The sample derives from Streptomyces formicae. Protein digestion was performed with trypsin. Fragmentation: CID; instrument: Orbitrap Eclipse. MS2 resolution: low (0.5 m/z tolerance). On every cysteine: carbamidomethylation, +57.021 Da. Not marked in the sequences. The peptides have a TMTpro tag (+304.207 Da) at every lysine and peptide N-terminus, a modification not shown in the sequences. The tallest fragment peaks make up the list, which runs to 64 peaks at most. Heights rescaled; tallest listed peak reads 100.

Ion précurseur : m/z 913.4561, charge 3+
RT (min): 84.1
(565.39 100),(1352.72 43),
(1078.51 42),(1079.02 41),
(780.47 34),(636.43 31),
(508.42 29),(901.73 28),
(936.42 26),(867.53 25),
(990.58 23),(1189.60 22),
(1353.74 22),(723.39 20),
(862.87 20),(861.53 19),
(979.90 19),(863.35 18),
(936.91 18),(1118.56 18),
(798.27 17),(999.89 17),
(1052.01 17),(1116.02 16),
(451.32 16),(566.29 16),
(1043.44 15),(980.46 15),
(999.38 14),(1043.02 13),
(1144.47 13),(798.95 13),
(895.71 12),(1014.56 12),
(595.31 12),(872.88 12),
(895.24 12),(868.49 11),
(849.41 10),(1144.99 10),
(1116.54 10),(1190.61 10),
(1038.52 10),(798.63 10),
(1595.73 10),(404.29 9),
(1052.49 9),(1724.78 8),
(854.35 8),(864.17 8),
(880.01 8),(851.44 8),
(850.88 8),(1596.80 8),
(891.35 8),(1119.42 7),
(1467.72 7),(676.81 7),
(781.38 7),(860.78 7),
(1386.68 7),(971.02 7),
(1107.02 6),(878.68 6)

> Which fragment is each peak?
565.39 -> y_3 | 1352.72 -> b_9 | 1078.51 -> b_17-H2O++ | 780.47 -> y_6 | 636.43 -> y_4 | 508.42 -> y_2 | 936.42 -> b_13++ | 867.53 -> y_7 | 990.58 -> b_6 | 1189.60 -> b_8 | 1353.74 -> b_9 isotope | 723.39 -> y_5 | 862.87 -> b_12++ | 861.53 -> b_5 | 979.90 -> b_14++ | 1118.56 -> b_7 or y_18++ | 798.27 -> b_11++ | 1052.01 -> b_16++ or y_17-H2O++ | 1116.02 -> b_18++ | 451.32 -> y_1 | 566.29 -> y_3 isotope | 1043.02 -> b_16-H2O++ | 1144.47 -> b_19++ | 1014.56 -> y_8 | 595.31 -> b_8++ | 868.49 -> y_7 isotope | 849.41 -> y_7-H2O | 1190.61 -> b_8 isotope | 1595.73 -> b_11 | 404.29 -> b_1 | 1724.78 -> b_12 | 1596.80 -> b_11 isotope | 676.81 -> b_9++ | 781.38 -> y_6 isotope | 1386.68 -> y_11 | 971.02 -> b_14-H2O++ | 1107.02 -> b_18-H2O++

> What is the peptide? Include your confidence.
VVDGWEQAYNEEFSGSAGGK
How sure: very high, 99%
Other possibilities: -

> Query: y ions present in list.
y1, y2, y3, y4, y5, y6, y7, y8 and y11.

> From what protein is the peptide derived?
Thiamin ABC transporter, substrate-binding component (KY5_5798, A0A291QH25), residues 214 to 233.

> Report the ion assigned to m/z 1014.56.
m/z 1014.56: y_8, the last 8 residues (FSGSAGGK), charge 1+.

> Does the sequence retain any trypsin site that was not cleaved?
None.